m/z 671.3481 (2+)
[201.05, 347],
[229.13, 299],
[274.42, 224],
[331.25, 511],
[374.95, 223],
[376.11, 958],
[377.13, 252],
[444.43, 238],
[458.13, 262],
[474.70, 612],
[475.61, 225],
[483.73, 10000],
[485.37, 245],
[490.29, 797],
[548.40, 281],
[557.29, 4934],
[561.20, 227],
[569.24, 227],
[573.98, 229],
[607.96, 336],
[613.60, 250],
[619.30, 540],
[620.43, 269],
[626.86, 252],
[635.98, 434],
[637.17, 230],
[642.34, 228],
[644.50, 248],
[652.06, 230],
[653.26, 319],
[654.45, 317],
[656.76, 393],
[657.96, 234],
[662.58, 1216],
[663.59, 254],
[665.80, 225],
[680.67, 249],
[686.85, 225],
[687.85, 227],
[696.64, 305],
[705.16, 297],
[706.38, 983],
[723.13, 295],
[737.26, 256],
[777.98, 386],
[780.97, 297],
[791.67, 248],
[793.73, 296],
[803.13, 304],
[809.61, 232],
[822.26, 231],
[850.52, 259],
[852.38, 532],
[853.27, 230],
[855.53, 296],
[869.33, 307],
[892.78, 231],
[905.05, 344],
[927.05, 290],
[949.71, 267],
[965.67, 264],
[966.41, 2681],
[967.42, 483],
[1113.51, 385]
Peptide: DIFPYSENK[TMT6plex]
Estimated confidence: 0.99
Mods: a TMT 6/10/11-plex tag on K9
Calculated monoisotopic mass: 1340.6815 Da
Error: +0.1 ppm
Bond coverage: 6 of 8
From protein: PC4 and SFRS1-interacting protein (PSIP1, O75475)
Protein positions: 57-65
Measured neutral mass: 1340.682 Da
Assigned peaks: 201.05 is a2, 229.13 is b2, 376.11 is b3 or y1, 483.73 is y6++, 490.29 is y2, 557.29 is y7++, 619.30 is y3, 620.43 is y3 iso1, 662.58 is parent-H2O++, 706.38 is y4, 723.13 is b6, 869.33 is y5, 966.41 is y6 or b8, 1113.51 is y7

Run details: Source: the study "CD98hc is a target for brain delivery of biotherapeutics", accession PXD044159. Organism: Homo sapiens. Digest: trypsin. MS instrument: Orbitrap Fusion | fragmentation: CID. MS2 resolution: low (0.5 m/z tolerance).